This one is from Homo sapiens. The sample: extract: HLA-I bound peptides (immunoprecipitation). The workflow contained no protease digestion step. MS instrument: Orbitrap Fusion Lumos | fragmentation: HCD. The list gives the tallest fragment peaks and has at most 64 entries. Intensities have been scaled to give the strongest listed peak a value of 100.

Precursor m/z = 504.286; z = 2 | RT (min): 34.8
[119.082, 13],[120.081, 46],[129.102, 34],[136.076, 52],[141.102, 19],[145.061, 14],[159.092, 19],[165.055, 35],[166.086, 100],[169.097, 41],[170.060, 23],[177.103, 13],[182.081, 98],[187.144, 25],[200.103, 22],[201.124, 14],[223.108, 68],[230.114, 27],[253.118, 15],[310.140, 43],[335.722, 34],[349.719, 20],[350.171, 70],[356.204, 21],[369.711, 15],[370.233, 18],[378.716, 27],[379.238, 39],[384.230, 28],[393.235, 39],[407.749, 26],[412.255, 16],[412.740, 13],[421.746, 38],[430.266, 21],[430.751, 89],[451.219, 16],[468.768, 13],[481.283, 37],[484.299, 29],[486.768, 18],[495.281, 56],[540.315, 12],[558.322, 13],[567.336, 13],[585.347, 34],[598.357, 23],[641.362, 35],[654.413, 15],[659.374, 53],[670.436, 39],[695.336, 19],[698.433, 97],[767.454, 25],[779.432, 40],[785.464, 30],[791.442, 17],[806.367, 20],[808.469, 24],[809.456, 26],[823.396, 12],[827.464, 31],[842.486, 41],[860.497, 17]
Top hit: AQRKTLSGF
Probability: 99%
Mods: none
Calculated mass: 1006.5560 Da
Bond coverage: 8 of 8
Residues whose order the peaks leave open: none
Fragment matches: 166.086 (y1); 223.108 (y2); 310.140 (y3); 808.469 (y7); 468.768 (y8 2+); 200.103 (b2); 356.204 (b3); 484.299 (b4); 585.347 (b5); 698.433 (b6); 349.719 (b6 2+); 785.464 (b7); 393.235 (b7 2+); 842.486 (b8); 421.746 (b8 2+); 791.442 (y7-NH3); 567.336 (b5-H2O); 767.454 (b7-H2O); 384.230 (b7-H2O 2+); 412.740 (b8-H2O 2+); 670.436 (a6); 495.281 (p-H2O 2+); 145.061 (internal SG); 201.124 (internal LS); 430.266 (internal KTLS); 120.081 (immonium F)
Probably mixed in: TQKTVTPAY/2 at m/z 504.77, with 182.081 (y1); 230.114 (b2); 253.118 (y2); 350.171 (y3); 451.219 (y4); 558.322 (b5); 659.374 (b6); 779.432 (y7); 827.464 (b8)